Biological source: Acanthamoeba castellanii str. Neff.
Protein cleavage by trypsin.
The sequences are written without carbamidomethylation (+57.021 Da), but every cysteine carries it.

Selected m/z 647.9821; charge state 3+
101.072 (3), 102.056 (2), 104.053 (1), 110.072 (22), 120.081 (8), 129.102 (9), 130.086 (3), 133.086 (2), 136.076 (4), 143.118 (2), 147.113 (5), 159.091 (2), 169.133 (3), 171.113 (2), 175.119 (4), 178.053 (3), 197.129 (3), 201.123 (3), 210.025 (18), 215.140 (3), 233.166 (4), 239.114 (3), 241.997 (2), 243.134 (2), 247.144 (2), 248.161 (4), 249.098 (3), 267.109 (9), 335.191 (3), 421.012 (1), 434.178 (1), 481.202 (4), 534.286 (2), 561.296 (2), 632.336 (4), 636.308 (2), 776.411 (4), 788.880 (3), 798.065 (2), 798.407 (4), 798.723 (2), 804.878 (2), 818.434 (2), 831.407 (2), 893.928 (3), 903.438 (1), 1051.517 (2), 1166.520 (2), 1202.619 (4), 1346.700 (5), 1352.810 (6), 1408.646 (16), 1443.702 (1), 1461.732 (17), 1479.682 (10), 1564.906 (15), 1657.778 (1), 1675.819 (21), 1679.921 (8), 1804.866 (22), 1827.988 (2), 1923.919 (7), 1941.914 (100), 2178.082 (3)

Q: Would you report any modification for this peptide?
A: The answer is no.

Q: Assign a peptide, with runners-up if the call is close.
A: {"HEVDDRDWLELAQSTK": "firm, 99%"}

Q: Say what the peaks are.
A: precursor (1941.914), imm(H) (110.072), y15 (1804.866), y14 (1675.819), y12 (1461.732), b11 (1408.646), b12 (1479.682), b2 (267.109), y1-18 (129.102), y1 (147.113), y11 (1346.700), y7 (776.411), b4 (481.202), y2 (248.161), a2 (239.114), y1-17 (130.086), y3 (335.191), imm(Q) (101.072), y15-18^2+ (893.928), b2-18 (249.098), y13^2+ (788.880), y5 (534.286), b9 (1166.520), imm(E) (102.056), imm(W) (159.091), b7^2+ (434.178)

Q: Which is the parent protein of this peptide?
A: CBS domain containing protein (ACA1_076220, L8GLR1), residues 26 to 41.

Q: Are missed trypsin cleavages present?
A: Missed after R6; count 1.

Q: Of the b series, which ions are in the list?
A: b2, b4, b7, b9, b11 and b12.

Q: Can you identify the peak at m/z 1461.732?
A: m/z 1461.732 is labelled y12, which refers to the last 12 residues (DRDWLELAQSTK), charge 1+.